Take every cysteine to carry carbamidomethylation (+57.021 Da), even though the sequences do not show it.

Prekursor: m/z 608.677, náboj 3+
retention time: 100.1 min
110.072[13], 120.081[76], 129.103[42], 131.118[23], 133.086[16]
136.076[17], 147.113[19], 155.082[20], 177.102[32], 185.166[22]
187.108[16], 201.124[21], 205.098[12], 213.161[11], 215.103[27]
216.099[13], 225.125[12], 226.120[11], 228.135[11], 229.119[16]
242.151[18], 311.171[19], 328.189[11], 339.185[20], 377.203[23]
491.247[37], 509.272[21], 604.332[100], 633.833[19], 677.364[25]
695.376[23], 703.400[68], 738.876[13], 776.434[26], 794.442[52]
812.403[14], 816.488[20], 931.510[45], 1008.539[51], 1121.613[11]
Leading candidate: VPTPNVSVVDLVINTEK (very strong)
Modifications: none
Elemental formula: C81H138N20O27
Matched intensity: 70%
Bonds covered: 10 of 16
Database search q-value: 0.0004
Species: Marchantia polymorpha
Observed mass: 1823.009 Da
Residues whose order the peaks leave open: V1-N5, V6-S7, T15-E16
What each peak is:
147.113 y1
377.203 y3
491.247 y4
604.332 y5
703.400 y6
816.488 y7
931.510 y8
509.272 b5
695.376 b7
794.442 b8
1008.539 b10
1121.613 b11
129.103 y1-H2O
677.364 b7-H2O
776.434 b8-H2O
185.166 int LV-CO
187.108 int VS
201.124 int DL-CO
213.161 int LV
215.103 int VD
216.099 int NT
228.135 int IN
229.119 int DL
311.171 int PNV
328.189 int VDL

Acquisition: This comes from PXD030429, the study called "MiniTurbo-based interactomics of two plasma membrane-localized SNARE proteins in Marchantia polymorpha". Sample origin: Marchantia polymorpha. Streptavidin or Myc-Trap pulldown, on-bead trypsin digestion, stage-tip desalting; nanoLC C18 (EASY-nLC) coupled to Q Exactive (Plus), DDA Top10/Top15 HCD. Digestion: trypsin. Fragmentation by HCD; spectra measured on Q Exactive.